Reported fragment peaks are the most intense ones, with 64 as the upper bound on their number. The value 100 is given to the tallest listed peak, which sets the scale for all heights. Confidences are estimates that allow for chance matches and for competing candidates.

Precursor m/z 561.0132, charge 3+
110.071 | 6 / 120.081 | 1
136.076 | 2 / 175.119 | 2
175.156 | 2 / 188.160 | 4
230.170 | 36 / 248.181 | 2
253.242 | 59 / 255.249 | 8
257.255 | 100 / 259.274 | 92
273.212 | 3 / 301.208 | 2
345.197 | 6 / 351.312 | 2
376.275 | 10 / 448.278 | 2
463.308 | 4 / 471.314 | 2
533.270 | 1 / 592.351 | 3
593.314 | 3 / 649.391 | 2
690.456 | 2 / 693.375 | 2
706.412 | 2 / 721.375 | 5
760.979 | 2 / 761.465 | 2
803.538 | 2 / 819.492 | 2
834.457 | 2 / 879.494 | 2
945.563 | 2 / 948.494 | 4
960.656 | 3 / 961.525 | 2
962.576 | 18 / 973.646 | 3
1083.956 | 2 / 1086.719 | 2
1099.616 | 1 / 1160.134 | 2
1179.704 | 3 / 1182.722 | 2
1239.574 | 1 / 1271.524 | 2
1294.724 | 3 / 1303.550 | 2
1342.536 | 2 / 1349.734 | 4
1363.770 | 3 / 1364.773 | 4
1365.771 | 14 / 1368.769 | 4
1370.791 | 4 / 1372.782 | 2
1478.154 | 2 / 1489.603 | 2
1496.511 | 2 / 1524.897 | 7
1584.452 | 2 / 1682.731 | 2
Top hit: [TMT6plex]-DTFQLNK[TMT6plex]K[TMT6plex], probability 0.90
Elemental formula: C68[13C]12H132N15[15N]3O20
Theoretical neutral mass: 1680.0179 Da
Precursor mass error: -0.1 ppm
Share of listed intensity explained: 15%
From protein: Laminin G domain-containing protein (MGAL_10B064576, A0A8B6BK20)
Residues: 336-343
Organism: Mytilus galloprovincialis
Neutral mass: 1680.018 Da
Matched peaks: 120.081 F immonium, 230.170 intact tag, 345.197 b1, 376.275 y1, 593.314 b3, 693.375 a4, 721.375 b4, 834.457 b5, 948.494 b6, 960.656 y4

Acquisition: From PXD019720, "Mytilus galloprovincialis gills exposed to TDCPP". Derived from Mytilus galloprovincialis. Conditions of this sample: run type: fraction series; material: gills; mixed conditions: control, solvent control (acetone) and TDCPP 10 µg/L at 7 and 28 days; extract: high pH reversed-phase peptide fraction; fraction: fraction 7. The proteins underwent trypsin digestion. Source instrument: LTQ Orbitrap Elite.